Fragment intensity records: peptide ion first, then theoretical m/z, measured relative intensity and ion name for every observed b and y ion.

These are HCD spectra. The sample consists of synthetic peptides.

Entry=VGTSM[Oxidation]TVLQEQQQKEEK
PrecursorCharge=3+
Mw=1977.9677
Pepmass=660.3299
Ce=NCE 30
#peak_mz,RA,assignment
147.113,29,y1
157.097,27,b2
258.145,27,b3
276.155,15,y2
533.293,9,y4
587.789,10,y9^2
593.260,9,b6
644.331,47,y10^2
661.352,14,y5
692.328,10,b7
693.865,21,y11^2
744.389,97,y12^2
817.906,43,y13^2
861.422,63,y14^2
911.946,43,y15^2
917.469,15,y7
940.457,100,y16^2
1046.511,28,y8
1287.654,21,y10
END

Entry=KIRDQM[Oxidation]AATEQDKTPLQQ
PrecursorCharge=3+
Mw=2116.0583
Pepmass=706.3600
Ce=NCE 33
#peak_mz,RA,assignment
147.076,100,y1
242.186,1,b2
275.135,28,y2
321.190,2,b5^2
388.219,4,y3
394.708,17,b6^2
398.287,6,b3
430.226,41,b7^2
465.745,39,b8^2
485.272,49,y4
513.314,26,b4
516.269,17,b9^2
580.790,14,b10^2
586.320,10,y5
644.819,11,b11^2
702.333,18,b12^2
714.414,6,y6
766.380,13,b13^2
788.408,7,b6
816.904,22,b14^2
829.441,10,y7
859.445,10,b7
865.431,5,b15^2
921.973,15,b16^2
930.483,17,b8
957.500,6,y8
986.002,5,b17^2
1031.530,5,b9
1086.543,4,y9
1160.573,6,b10
1187.590,4,y10
1288.631,2,b11
1403.658,2,b12
END

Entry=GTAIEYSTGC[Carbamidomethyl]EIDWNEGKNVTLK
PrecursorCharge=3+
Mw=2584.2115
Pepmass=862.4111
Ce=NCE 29
#peak_mz,RA,assignment
147.113,24,y1
159.076,4,b2
230.114,21,b3
260.197,14,y2
343.198,18,b4
361.245,23,y3
574.356,11,y5
708.878,12,y12^2
759.472,14,y7
773.399,9,y13^2
853.414,34,y14^2
881.925,39,y15^2
888.515,10,y8
932.449,45,y16^2
975.965,89,y17^2
1002.558,20,y9
1057.497,100,y18^2
1112.994,23,b20^2
1122.018,81,y19^2
1178.560,11,y20^2
1188.637,28,y10
1214.078,7,y21^2
1303.664,23,y11
1416.748,12,y12
END

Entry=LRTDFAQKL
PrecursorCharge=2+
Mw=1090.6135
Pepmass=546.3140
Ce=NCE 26
#peak_mz,RA,assignment
132.102,2,y1
260.197,29,y2
270.192,2,b2
317.171,1,b5^2
352.690,5,b6^2
361.198,2,y6^2
388.255,3,y3
416.719,3,b7^2
459.293,2,y4
480.767,9,b8^2
486.267,16,b4
489.772,30,y8^2
606.361,8,y5
633.336,13,b5
704.373,42,b6
822.436,2,y7
832.431,100,b7
960.526,5,b8
978.537,1,y8
END